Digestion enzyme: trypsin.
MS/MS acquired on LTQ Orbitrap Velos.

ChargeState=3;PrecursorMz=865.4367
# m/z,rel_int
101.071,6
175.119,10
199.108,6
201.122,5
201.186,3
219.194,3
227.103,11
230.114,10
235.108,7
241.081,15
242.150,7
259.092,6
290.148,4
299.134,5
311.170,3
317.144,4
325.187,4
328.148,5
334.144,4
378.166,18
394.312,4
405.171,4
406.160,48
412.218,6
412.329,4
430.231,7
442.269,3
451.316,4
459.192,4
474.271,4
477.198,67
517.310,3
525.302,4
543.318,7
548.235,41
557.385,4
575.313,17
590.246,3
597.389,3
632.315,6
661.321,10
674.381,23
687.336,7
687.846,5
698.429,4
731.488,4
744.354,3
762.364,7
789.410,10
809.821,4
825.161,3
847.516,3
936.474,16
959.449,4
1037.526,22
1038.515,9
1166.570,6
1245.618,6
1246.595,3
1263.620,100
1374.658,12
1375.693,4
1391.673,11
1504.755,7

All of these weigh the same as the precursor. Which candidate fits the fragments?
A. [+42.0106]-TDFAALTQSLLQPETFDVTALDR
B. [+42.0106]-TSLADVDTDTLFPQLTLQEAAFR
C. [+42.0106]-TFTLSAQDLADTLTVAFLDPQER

Result: A, [+42.0106]-TDFAALTQSLLQPETFDVTALDR.

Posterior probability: 99%
Annotation:
1263.620  y(11)
477.198  b(4)
406.160  b(3)
548.235  b(5)
674.381  y(6)
1037.526  y(9)
378.166  a(3)
575.313  y(5)
936.474  y(8)
241.081  b(2)-H2O
1374.658  y(12)-NH3
1391.673  y(12)
227.103  PE internal
789.410  y(7)
175.119  y(1)
230.114  TQ internal
661.321  b(6)
1504.755  y(13)
762.364  b(7)
430.231  LTQS internal
242.150  LQ internal
687.336  y(12)-H2O++
259.092  b(2)
1166.570  y(10)
632.315  y(11)++
199.108  PE-CO internal
1245.618  y(11)-H2O
101.071  immonium Q
299.134  TQS-H2O internal
328.148  PET internal
201.122  SL internal
317.144  TQS internal
459.192  b(4)-H2O
474.271  y(4)
959.449  b(9)-H2O
290.148  y(2)
744.354  b(7)-H2O
590.246  PETFD internal
1246.595  y(11)-NH3
442.269  QSLL internal